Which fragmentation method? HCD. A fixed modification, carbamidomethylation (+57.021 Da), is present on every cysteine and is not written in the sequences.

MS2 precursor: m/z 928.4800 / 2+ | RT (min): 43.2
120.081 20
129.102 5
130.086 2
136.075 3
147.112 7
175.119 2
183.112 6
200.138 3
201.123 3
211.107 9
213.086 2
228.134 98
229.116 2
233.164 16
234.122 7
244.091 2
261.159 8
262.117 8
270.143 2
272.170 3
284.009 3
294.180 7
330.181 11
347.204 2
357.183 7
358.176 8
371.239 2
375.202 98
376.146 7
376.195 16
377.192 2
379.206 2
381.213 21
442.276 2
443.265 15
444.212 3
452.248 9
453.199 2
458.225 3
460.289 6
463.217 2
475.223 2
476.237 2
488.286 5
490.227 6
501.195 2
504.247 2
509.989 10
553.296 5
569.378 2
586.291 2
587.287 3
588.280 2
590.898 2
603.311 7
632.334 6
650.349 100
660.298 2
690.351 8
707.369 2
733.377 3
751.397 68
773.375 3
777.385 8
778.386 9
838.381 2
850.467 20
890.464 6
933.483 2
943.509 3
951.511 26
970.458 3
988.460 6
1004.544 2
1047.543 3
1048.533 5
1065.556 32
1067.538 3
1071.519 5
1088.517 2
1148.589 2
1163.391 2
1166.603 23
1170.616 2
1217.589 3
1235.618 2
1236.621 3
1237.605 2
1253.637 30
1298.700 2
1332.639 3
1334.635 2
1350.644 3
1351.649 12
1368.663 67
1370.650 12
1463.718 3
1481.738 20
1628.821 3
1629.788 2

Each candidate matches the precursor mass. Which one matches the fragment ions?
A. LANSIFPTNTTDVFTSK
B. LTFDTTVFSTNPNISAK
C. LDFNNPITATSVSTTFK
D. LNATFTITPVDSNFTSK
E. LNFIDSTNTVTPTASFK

E. Matched b and y fragment ions: 1 for A, 3 for B, 4 for C, 3 for D and 20 for E.

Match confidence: highly likely, 90%
Peak assignments: 650.35 y6; 375.20 b3; 228.13 b2; 751.40 y7; 1368.66 y13; 1065.56 y10; 1253.64 y12; 951.51 y9; 1166.60 y11; 381.21 y3; 1481.74 y14; 120.08 immonium F; 850.47 y8; 233.16 internal FI-CO; 211.11 b2-NH3; 452.25 y4; 262.12 internal NF; 690.35 b6; 261.16 internal FI; 358.18 b3-NH3; 294.18 y2; 147.11 y1; 234.12 internal NF-CO; 603.31 b5; 183.11 internal TV-H2O; 460.29 a4; 632.33 y6-H2O; 490.23 internal NFID; 553.30 y5; 488.29 b4; 1048.53 y10-NH3; 129.10 y1-H2O; 201.12 internal TV; 200.14 a2; 1350.64 y13-H2O; 1047.54 y10-H2O; 1236.62 y12-H2O 13C; 773.38 b7-H2O; 1628.82 y15; 229.12 internal ID; 1235.62 y12-H2O; 347.20 a3; 586.29 b5-NH3; 1148.59 y11-H2O; 504.25 internal PTASF; 130.09 y1-NH3; 270.14 internal PTA; 1088.52 b10-NH3; 463.22 internal FIDS